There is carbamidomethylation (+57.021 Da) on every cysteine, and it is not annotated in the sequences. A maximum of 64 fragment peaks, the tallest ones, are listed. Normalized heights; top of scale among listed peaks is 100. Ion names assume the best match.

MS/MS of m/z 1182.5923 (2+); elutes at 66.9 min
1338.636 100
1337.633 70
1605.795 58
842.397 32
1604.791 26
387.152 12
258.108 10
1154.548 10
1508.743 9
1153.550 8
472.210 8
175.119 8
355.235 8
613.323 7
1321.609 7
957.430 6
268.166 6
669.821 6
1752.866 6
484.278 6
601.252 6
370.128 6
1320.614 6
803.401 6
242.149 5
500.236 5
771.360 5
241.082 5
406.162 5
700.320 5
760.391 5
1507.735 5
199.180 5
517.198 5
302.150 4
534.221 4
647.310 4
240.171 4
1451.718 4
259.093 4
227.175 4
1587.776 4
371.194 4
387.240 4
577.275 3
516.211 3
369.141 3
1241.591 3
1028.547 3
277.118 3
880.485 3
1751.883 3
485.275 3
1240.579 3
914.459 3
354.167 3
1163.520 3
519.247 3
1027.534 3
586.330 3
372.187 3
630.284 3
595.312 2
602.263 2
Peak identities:
175.119	y1
199.180	a2
227.175	b2
241.082	int EE-18
242.149	int LQ
258.108	int QE
259.093	int EE
268.166	int PGI
277.118	int EF
302.150	int FPG
355.235	b3
369.141	int QEE-18
371.194	int LQE
387.152	int QEE
406.162	int EEF
472.210	y3
484.278	b4
500.236	int LQEE
534.221	int QEEF
577.275	y10^2
595.312	b5-18
601.252	y4
613.323	b5
700.320	y5
760.391	b6
771.360	y6
842.397	y7
914.459	b8
957.430	y8
1153.550	y10
1154.548	y10 isotope
1240.579	y11
1241.591	y11 isotope
1320.614	y12-17
1321.609	y12-17 isotope
1337.633	y12
1338.636	y12 isotope
1507.735	y14
1587.776	y15-17
1604.791	y15
Rank 1: LLQEEFPGIPSPVDAAVECHR, high
PTMs: only the fixed ones
Precursor mass error: +5.1 ppm
Share of listed intensity explained: 74%
Cleavages seen: 17 of 20
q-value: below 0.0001
Protein match: Hemopexin (HPX, A0A6J2C3G1)
Organism: Zalophus californianus

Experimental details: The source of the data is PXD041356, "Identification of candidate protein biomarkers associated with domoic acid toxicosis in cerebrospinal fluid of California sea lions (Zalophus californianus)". Species: Zalophus californianus. Recorded for this sample: material: cerebrospinal fluid; setting: stranded animals in rehabilitation, collected post-mortem. The digest was prepared with trypsin. Recorded on Orbitrap Fusion Lumos.